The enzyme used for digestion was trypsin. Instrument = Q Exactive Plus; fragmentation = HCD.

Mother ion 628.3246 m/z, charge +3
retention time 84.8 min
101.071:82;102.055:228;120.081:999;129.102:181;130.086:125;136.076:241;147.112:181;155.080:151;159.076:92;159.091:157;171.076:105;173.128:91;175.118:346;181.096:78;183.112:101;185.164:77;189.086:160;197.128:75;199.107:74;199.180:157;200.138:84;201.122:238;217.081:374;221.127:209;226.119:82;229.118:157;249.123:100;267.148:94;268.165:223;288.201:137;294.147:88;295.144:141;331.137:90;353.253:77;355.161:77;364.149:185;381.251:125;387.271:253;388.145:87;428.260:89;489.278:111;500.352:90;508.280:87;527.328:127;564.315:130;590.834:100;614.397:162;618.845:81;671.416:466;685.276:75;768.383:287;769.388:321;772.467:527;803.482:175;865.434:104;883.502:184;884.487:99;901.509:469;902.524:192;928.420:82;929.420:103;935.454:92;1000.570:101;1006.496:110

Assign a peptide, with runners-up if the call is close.
TDFFSSPTVETGNIVIR
Match confidence: 0.99
Runners-up: none found

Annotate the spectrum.
102.055 immonium E | 120.081 immonium F | 159.076 int(TG) | 173.128 int(TV-CO) | 175.118 y1 | 181.096 int(PT-H2O) | 183.112 int(TV-H2O) | 189.086 a2 | 199.107 int(PT) | 201.122 int(TV) | 217.081 b2 | 229.118 int(VE) | 267.148 int(FF-CO) | 288.201 y2 | 295.144 int(FF) | 364.149 b3 | 387.271 y3 | 500.352 y4 | 590.834 y11-H2O 2+ | 614.397 y5 | 671.416 y6 | 685.276 b6 | 772.467 y7 | 883.502 y8-H2O | 884.487 y8-NH3 | 901.509 y8 | 1000.570 y9